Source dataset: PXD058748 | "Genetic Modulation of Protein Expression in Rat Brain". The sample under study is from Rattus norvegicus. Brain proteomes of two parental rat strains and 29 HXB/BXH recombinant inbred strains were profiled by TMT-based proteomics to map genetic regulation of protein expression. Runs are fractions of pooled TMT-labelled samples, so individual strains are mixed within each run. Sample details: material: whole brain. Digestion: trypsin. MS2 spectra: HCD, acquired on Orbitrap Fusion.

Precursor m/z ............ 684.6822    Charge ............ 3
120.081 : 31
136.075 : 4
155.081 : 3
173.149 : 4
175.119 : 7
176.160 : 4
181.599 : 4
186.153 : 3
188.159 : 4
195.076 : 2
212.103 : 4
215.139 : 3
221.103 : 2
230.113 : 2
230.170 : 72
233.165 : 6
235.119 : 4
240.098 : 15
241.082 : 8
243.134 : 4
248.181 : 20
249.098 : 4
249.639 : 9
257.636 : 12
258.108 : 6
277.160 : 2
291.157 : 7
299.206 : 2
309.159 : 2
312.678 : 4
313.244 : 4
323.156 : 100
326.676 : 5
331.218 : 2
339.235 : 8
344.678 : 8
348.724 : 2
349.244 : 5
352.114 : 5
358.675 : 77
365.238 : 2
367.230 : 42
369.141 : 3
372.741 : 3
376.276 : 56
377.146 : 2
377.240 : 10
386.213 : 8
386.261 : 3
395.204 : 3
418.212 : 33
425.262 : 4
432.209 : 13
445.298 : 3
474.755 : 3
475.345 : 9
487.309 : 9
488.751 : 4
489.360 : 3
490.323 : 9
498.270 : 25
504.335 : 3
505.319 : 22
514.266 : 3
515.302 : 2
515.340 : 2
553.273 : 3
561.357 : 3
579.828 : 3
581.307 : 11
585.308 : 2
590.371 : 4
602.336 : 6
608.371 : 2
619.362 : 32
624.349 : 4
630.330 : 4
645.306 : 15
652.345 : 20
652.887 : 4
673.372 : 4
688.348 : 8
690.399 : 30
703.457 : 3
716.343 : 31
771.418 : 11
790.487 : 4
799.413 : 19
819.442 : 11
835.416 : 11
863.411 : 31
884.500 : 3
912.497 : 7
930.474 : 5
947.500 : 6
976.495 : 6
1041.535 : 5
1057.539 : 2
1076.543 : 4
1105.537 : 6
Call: (tmt)-HMM(ox)AFIEQEANEK(tmt)
P(correct): 80%
Close rivals: (tmt)-HM(ox)MAFIEQEANEK(tmt), 15%
The fragments leave the site open.
Interpreted peaks, assuming the first: y_1 (376.28) | y_2 (505.32) | y_3 (619.36) | y_4 (690.40) | y_5 (819.44) | y_6 (947.50) | y_7 (1076.54) | b_1 (367.23) | b_2 (498.27) | b_2++ (249.64) | b_3 (645.31) | b_3++ (323.16) | b_4 (716.34) | b_4++ (358.68) | b_5 (863.41) | b_5++ (432.21) | b_6 (976.50) | b_6++ (488.75) | b_7 (1105.54) | b_7++ (553.27) | y_2-H2O (487.31) | y_3-NH3 (602.34) | y_4-NH3 (673.37) | y_6-NH3 (930.47) | b_3-CH4SO (581.31) | b_4-CH4SO (652.35) | b_5-CH4SO (799.41) | b_6-CH4SO (912.50) | b_7-CH4SO (1041.54) | a_1 (339.24) | a_4 (688.35) | a_5 (835.42) | int IE-CO (215.14) | int EQ-CO (230.11) | int EQ-H2O (240.10) | int IE (243.13) | int EQ (258.11) | imm. F (120.08) | tag ion (230.17)